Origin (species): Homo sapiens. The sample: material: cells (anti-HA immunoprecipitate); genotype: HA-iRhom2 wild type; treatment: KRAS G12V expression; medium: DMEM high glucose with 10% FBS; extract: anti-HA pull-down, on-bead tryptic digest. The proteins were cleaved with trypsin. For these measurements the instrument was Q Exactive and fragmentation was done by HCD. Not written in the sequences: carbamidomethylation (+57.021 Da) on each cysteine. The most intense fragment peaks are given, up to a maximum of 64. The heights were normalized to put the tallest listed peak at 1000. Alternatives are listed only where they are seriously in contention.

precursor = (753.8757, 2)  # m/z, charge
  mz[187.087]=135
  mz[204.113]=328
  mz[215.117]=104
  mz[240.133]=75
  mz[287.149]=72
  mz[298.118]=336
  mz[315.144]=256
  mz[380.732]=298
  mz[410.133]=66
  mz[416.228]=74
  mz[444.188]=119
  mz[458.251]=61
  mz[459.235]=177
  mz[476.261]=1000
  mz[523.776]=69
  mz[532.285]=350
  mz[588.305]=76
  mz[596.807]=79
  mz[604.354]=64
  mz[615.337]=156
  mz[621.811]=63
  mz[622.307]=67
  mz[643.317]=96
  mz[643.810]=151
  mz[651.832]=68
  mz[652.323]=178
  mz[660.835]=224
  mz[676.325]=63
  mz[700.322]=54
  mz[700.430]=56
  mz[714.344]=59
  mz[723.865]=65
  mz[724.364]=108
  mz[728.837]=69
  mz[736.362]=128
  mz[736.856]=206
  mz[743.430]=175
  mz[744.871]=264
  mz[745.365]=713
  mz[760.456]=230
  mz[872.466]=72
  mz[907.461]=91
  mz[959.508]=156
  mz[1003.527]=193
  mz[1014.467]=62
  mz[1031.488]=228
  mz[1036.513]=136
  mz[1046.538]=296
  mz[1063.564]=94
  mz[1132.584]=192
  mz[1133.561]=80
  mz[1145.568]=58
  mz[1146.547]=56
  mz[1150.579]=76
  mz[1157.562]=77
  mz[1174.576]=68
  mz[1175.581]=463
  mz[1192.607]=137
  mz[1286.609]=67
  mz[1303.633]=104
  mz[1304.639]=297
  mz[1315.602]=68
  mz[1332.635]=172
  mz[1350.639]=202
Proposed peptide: WQESSEKRPGFR (99%)
Chemical formula: C66H99N21O20 | Precursor error: -0.4 ppm | Matched intensity: 67% | Backbone bonds with an ion: 6 of 11 | From protein: Inactive rhomboid protein 2 (RHBDF2, Q6PJF5) | Location: 98-109 | Species: Homo sapiens | Measured neutral mass: 1505.737 Da | Order taken from the database: S4-E6, K7-R8, P9-F11
Assignments: 476.261 -> y_4, 745.365 -> precursor-17^2, 1175.581 -> y_10-17, 532.285 -> y_9^2, 298.118 -> b_2-17, 380.732 -> y_6^2, 1304.639 -> a_11, 1046.538 -> y_9-17, 744.871 -> precursor-18^2, 315.144 -> b_2, 760.456 -> y_6, 1031.488 -> b_8, 660.835 -> y_11^2, 652.323 -> y_11-17^2, 459.235 -> y_4-17, 743.430 -> y_6-17, 1332.635 -> b_11, 615.337 -> y_5-17, 959.508 -> y_8-17, 1192.607 -> y_10, 444.188 -> b_3, 1303.633 -> y_11-17, 1063.564 -> y_9, 596.807 -> y_10^2, 287.149 -> a_2, 872.466 -> y_7-17, 523.776 -> y_9-17^2, 651.832 -> y_11-18^2, 1315.602 -> b_11-17, 1014.467 -> b_8-17, 458.251 -> y_4-18